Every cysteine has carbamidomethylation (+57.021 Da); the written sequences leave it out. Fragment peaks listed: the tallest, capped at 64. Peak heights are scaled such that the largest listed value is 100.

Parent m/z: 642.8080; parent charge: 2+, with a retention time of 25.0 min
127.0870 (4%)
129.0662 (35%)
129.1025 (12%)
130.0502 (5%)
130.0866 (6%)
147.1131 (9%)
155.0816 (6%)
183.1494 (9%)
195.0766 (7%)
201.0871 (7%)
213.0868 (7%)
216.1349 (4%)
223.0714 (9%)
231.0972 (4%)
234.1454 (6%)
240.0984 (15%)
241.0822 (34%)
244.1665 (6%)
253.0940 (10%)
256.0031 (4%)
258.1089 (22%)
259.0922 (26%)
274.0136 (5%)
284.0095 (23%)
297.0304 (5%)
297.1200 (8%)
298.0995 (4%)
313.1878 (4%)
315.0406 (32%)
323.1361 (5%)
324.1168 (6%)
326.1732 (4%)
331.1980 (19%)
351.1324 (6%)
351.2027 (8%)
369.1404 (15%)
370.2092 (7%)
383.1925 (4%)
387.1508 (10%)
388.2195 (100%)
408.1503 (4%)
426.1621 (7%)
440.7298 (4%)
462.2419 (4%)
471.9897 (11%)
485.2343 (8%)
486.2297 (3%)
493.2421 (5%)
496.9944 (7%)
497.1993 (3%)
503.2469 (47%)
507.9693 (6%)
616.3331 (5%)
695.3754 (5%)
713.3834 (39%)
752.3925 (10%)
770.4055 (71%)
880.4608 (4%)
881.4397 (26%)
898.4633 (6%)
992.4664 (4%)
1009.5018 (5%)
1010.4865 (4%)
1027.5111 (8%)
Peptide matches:
#1 GAEEQGPIDGPSK (prob. 99%)
PTMs: none
Theoretical neutral mass: 1283.5994 Da
Share of listed intensity explained: 74%
Protein match: Trans-Golgi network integral membrane protein 2 (TGOLN2, O43493)
Position in protein: 225-237
Taxon: Homo sapiens
Matched peaks:
| m/z | ion |
|---|---|
| 127.09 | GP-CO internal |
| 129.07 | b2 |
| 129.10 | y1-H2O |
| 130.09 | y1-NH3 |
| 147.11 | y1 |
| 155.08 | GP internal |
| 201.09 | AE internal |
| 216.13 | y2-H2O |
| 231.10 | EE-CO internal |
| 234.15 | y2 |
| 240.10 | b3-H2O |
| 241.08 | EE-H2O internal |
| 258.11 | b3 |
| 259.09 | EE internal |
| 313.19 | y3-H2O |
| 326.17 | PID internal |
| 331.20 | y3 |
| 369.14 | b4-H2O |
| 370.21 | y4-H2O |
| 383.19 | GPID internal |
| 387.15 | b4 |
| 388.22 | y4 |
| 440.73 | y9-H2O^2 |
| 485.23 | y5-H2O |
| 497.20 | b5-H2O |
| 503.25 | y5 |
| 616.33 | y6 |
| 695.38 | y7-H2O |
| 713.38 | y7 |
| 752.39 | y8-H2O |
| 770.41 | y8 |
| 880.46 | y9-H2O |
| 881.44 | y9-NH3 |
| 898.46 | y9 |
| 1009.50 | y10-H2O |
| 1010.49 | y10-NH3 |
| 1027.51 | y10 |

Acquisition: The analysed material came from Homo sapiens. Fragmentation was carried out by HCD.